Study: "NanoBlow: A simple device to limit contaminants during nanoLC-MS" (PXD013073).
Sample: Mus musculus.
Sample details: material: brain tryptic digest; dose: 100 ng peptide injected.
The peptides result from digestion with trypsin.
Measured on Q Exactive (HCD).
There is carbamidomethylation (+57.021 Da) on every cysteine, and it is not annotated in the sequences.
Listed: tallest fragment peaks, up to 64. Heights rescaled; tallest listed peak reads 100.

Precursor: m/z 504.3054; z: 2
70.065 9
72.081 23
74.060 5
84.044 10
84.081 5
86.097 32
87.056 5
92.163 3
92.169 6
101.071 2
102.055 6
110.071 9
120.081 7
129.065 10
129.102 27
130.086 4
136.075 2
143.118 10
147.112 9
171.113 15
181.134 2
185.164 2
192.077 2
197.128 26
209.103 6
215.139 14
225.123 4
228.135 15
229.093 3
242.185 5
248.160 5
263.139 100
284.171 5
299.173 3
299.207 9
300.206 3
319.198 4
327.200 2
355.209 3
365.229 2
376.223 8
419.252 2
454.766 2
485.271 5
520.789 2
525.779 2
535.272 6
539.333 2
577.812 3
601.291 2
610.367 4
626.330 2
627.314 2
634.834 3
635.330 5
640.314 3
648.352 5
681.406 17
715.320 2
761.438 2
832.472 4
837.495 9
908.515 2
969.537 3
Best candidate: VAGVAAALAHK
Confidence: 99%
Elemental formula: C45H78N14O12 | Calculated monoisotopic mass: 1006.5924 Da | Bonds covered: 9 of 10
Fragment matches: 72.08 -> immonium V; 84.08 -> immonium K-NH3; 86.10 -> immonium L/I; 110.07 -> immonium H; 129.10 -> y1-H2O; 130.09 -> y1-NH3; 143.12 -> a2; 147.11 -> y1; 171.11 -> b2; 228.14 -> b3; 284.17 -> y2; 299.17 -> AGVA internal; 299.21 -> a4; 327.20 -> b4; 355.21 -> y3; 419.25 -> y9++; 454.77 -> y10++; 539.33 -> y5; 610.37 -> y6; 681.41 -> y7; 837.50 -> y9; 908.52 -> y10